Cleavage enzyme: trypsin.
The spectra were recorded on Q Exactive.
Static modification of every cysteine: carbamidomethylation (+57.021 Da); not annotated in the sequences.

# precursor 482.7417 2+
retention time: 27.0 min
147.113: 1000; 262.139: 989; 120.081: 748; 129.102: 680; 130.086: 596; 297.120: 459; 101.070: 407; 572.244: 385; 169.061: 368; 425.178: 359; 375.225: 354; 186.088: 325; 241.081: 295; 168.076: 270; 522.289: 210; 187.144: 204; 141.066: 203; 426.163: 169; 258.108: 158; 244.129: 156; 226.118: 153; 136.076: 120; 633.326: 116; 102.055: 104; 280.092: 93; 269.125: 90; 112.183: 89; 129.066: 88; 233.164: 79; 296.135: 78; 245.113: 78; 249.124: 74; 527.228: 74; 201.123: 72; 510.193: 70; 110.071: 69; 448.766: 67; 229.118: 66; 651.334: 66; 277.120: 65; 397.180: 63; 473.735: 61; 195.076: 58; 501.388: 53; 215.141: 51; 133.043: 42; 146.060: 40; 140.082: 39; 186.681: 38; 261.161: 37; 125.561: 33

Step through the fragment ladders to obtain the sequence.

The precursor has m/z 482.7417 and charge 2+, which gives a neutral mass of 963.469 Da.

y series (read from the C-terminus; start 19.018, water plus a proton):
y1 147.113: +128.095 = K
y2 262.139: +115.026 = D
y3 375.225: +113.086 = L/I
y4 522.289: +147.064 = F
y5 651.334: +129.045 = E
The last y ion falls 313.14 short of MH+, which corresponds to an open gap

The steps fix [313.14]EFLDK, where a mass stands for residues that they leave open. L stands for leucine or isoleucine, which have the same mass.

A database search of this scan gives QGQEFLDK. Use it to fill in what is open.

313.14: QGQ, 313.139 by calculation
Its calculated mass is 963.466 Da, and the precursor gives 963.469.

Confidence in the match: 99%
Ions assigned:
101.070 a1
102.055 immonium E
120.081 immonium F
129.102 y1-H2O
130.086 y1-NH3
147.113 y1
168.076 b2-H2O
169.061 b2-NH3
186.088 b2
201.123 int(LD-CO)
229.118 int(LD)
233.164 int(FL-CO)
244.129 y2-H2O
245.113 y2-NH3
249.124 int(EF-CO)
258.108 int(QE)
261.161 int(FL)
262.139 y2
277.120 int(EF)
296.135 b3-H2O
297.120 b3-NH3
375.225 y3
425.178 b4-H2O
426.163 b4-NH3
473.735 prec-H2O(2+)
522.289 y4
572.244 b5-H2O
633.326 y5-H2O
651.334 y5